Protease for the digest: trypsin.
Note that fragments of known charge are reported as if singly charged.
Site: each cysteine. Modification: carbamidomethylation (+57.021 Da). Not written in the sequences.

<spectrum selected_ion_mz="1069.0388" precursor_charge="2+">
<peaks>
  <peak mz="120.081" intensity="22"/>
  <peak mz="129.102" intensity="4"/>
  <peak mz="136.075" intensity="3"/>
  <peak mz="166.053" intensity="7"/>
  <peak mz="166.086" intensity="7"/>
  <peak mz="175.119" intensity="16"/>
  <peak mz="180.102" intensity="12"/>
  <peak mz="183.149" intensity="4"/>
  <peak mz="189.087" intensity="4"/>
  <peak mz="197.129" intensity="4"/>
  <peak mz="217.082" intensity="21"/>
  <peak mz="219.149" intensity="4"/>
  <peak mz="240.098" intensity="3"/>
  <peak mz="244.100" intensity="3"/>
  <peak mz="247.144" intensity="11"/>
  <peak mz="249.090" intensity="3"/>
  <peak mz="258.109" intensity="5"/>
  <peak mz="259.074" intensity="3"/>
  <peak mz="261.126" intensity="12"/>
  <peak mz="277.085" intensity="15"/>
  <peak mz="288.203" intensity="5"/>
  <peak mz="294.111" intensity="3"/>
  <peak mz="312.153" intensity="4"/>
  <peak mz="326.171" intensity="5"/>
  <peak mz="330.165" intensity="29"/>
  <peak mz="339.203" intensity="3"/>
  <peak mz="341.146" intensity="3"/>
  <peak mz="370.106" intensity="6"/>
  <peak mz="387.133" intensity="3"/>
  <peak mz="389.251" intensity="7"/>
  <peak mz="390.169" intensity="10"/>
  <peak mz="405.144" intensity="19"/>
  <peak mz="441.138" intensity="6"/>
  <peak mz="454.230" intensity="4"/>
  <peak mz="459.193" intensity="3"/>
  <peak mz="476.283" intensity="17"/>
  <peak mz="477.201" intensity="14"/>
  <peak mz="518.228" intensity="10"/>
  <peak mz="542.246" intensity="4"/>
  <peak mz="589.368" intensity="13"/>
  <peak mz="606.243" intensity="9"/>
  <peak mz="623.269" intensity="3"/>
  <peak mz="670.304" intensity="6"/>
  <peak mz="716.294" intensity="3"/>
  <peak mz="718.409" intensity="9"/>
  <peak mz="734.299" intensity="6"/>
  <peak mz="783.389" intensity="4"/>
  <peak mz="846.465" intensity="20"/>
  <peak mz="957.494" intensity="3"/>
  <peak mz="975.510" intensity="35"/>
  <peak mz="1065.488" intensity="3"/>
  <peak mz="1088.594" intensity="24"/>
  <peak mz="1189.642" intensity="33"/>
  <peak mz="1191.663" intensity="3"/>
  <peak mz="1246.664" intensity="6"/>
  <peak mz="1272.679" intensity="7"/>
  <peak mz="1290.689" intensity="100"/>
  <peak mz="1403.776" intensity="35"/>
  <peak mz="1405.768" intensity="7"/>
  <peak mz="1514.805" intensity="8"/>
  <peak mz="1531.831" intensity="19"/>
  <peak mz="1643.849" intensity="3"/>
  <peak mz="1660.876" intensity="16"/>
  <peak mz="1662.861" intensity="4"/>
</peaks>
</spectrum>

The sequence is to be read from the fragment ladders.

With m/z 1069.0388 and charge 2+, the precursor has a neutral mass of 2136.063 Da.

y series from the C-terminal end, starting value H2O + H+ (19.018):
y1 175.119: +156.101 = R
y2 288.203: +113.084 = L/I
y3 389.251: +101.048 = T
y4 476.283: +87.032 = S
y5 589.368: +113.085 = L/I
y6 718.409: +129.041 = E
y7 846.465: +128.056 = Q
y8 975.510: +129.045 = E
y9 1088.594: +113.084 = L/I
y10 1189.642: +101.048 = T
y11 1290.689: +101.047 = T
y12 1403.776: +113.087 = L/I
y13 1531.831: +128.055 = Q
y14 1660.876: +129.045 = E
Delta mass, final y ion to intact peptide (MH+): 476.19 = a gap (residues unknown)

b ladder (N-terminus first), start = proton (1.007):
b2 217.082: +216.075 = a gap that fits D + T, or E + S (order open)
b3 330.165: +113.083 = L/I
b4 477.201: +147.036 = M(+15.99)
b5 606.243: +129.042 = E
b6 734.299: +128.056 = Q

From these steps alone: (216.075 Da)LM[+15.9949]EQLTTLEQELSTLR. Any L could be I.

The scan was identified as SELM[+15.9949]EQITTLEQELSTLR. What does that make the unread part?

SE weighs 216.075, for the gap of 216.075.
Its calculated mass is 2136.062 Da, and the precursor gives 2136.063.

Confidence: almost certain
Peak assignments:
175.12 → y1
189.09 → a2
217.08 → b2
240.10 → int. EQ-H2O
249.09 → int. M[+15.9949]E-CO
258.11 → int. EQ
259.07 → int. M[+15.9949]E-H2O
261.13 → int. LM[+15.9949]
277.09 → int. M[+15.9949]E
288.20 → y2
312.15 → b3-H2O
330.17 → b3
387.13 → int. M[+15.9949]EQ-H2O
389.25 → y3
390.17 → int. ELM[+15.9949]
405.14 → int. M[+15.9949]EQ
459.19 → b4-H2O
476.28 → y4
477.20 → b4
518.23 → int. LM[+15.9949]EQ
542.25 → b5-CH4SO
589.37 → y5
606.24 → b5
670.30 → b6-CH4SO
716.29 → b6-H2O
718.41 → y6
734.30 → b6
783.39 → b7-CH4SO
846.47 → y7
957.49 → y8-H2O
975.51 → y8
1088.59 → y9
1189.64 → y10
1272.68 → y11-H2O
1290.69 → y11
1403.78 → y12
1514.81 → y13-NH3
1531.83 → y13
1660.88 → y14